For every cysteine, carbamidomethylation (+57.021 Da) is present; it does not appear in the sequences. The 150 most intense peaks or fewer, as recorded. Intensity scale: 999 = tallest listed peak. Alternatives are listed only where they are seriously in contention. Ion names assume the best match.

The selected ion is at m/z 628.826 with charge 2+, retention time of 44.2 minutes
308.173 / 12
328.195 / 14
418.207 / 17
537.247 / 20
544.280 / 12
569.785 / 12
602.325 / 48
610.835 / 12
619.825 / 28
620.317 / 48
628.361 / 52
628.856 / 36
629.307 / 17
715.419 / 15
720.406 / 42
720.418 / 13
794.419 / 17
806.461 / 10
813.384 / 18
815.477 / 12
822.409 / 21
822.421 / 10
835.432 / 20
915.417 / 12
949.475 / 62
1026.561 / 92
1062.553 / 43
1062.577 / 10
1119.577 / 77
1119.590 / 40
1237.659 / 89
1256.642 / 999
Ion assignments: 308.17 b3+ | 418.21 y3-NH3+ | 537.25 b5+ | 602.33 y5-NH3+ | 619.83 precursor-H2O++ | 620.32 precursor-NH3++ | 720.41 y6+ | 794.42 a8+ | 822.41 b8+ | 835.43 y7+ | 949.48 y8+ | 1062.55 y9+ | 1119.58 y10+ | 1256.64 precursor+
Assignment: HGINDTALPYR - 0.99
Modified residues: none | Calculated monoisotopic mass: 1255.6309 Da | Intensity explained: 75% | Cleavages seen: 6 of 10 | Measured neutral mass: 1255.637 Da | Residues whose order the peaks leave open: T6-L8, P9-R11

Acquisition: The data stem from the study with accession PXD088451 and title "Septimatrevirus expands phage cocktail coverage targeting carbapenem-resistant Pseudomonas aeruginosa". Septimatrevirus and Pbunavirus phages were isolated and characterized for host range against carbapenem-resistant Pseudomonas aeruginosa, cytotoxicity and cocktail stability. Proteomics was used to characterize a purified phage preparation (virion proteins); a single run is deposited. Protein digestion was performed with trypsin. The spectra were recorded on timsTOF HT.